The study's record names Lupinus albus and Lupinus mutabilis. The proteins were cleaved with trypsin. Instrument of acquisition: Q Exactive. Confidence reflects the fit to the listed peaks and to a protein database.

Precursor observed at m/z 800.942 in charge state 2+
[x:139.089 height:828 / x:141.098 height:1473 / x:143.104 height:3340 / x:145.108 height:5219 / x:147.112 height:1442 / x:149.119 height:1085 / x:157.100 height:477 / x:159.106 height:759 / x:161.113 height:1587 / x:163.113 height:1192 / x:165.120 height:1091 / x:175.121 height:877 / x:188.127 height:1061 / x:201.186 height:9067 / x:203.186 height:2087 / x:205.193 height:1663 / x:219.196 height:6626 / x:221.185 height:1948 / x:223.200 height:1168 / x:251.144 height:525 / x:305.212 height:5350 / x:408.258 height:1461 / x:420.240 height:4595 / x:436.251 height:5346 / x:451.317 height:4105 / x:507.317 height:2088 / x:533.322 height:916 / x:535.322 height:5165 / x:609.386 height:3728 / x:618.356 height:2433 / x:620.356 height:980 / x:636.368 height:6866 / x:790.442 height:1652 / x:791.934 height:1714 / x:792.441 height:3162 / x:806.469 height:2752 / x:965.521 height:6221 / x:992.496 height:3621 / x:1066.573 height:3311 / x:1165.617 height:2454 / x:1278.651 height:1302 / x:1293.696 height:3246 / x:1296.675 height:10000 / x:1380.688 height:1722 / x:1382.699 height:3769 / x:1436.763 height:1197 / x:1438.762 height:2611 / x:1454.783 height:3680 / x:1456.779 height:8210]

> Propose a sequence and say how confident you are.
[+304.2054]-MVTPGSDSAK[+304.2054]
Match probability: 99%
Runners-up: none

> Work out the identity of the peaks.
305.212 -> intact tag, 408.258 -> a1+, 436.251 -> b1+, 451.317 -> y1+, 535.322 -> b2+, 609.386 -> y3+, 618.356 -> b3-H2O+, 636.368 -> b3+, 790.442 -> b5+, 791.934 -> precursor-H2O++, 792.441 -> precursor-H2O++ isotope, 965.521 -> y7+, 992.496 -> b7+, 1066.573 -> y8+

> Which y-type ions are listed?
y1, y3, y7 and y8.